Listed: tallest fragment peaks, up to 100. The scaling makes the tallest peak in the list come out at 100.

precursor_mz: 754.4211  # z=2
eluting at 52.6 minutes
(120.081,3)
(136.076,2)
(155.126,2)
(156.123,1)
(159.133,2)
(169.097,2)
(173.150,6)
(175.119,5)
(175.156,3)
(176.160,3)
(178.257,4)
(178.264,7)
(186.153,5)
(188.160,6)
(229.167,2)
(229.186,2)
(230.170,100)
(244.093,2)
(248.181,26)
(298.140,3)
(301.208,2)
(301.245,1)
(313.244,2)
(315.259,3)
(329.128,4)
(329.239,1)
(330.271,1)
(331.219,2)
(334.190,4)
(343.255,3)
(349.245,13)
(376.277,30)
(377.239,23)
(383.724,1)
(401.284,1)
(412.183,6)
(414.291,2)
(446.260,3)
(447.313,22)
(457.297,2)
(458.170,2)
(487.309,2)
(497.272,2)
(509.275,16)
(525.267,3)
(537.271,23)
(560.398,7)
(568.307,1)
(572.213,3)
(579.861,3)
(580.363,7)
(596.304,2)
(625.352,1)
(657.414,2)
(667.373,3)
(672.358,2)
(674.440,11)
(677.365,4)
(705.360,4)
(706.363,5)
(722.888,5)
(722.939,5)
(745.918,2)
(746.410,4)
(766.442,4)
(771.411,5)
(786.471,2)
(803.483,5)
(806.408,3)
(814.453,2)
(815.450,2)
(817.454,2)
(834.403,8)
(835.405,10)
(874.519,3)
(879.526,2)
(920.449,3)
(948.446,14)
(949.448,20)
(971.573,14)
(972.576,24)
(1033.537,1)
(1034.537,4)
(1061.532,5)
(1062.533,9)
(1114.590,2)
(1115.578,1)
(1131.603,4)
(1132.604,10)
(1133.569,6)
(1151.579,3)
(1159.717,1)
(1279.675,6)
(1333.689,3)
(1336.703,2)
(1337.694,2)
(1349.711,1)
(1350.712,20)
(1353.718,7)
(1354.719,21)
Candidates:
#1 [TMT6plex]-FC[Carbamidomethyl]PAENIAK[TMT6plex] (99%)
Precursor error: +0.4 ppm; Matched intensity: 51%; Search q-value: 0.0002; Measured neutral mass: 1506.828 Da; Residues the ladder does not order: none
Marked peaks: {"imm. F": 120.081, "tag ion": 230.170, "internal PAE": 298.140, "internal C[Carbamidomethyl]PA": 329.128, "a(1)": 349.245, "y(1)": 376.277, "b(1)": 377.239, "internal PAEN": 412.183, "y(2)": 447.313, "internal C[Carbamidomethyl]PAE": 458.170, "a(2)": 509.275, "internal PAENI": 525.267, "b(2)": 537.271, "y(3)": 560.398, "internal PAENIA": 596.304, "y(4)-NH3": 657.414, "y(4)": 674.440, "a(4)": 677.365, "b(4)": 705.360, "y(5)": 803.483, "a(5)": 806.408, "b(5)": 834.403, "y(6)": 874.519, "a(6)": 920.449, "b(6)": 948.446, "y(7)": 971.573, "a(7)": 1033.537, "b(7)": 1061.532, "y(8)": 1131.603}

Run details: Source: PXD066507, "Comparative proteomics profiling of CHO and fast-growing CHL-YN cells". The sample material stems from Cricetulus griseus. Conditions of this sample: tmt channels: CHO-K1-IgG cells, CHL-YN-IgG cells, lung tissue (triplicates); fraction: 12. The protein sample was treated with trypsin for digestion. Instrument: Orbitrap Fusion Lumos, HCD.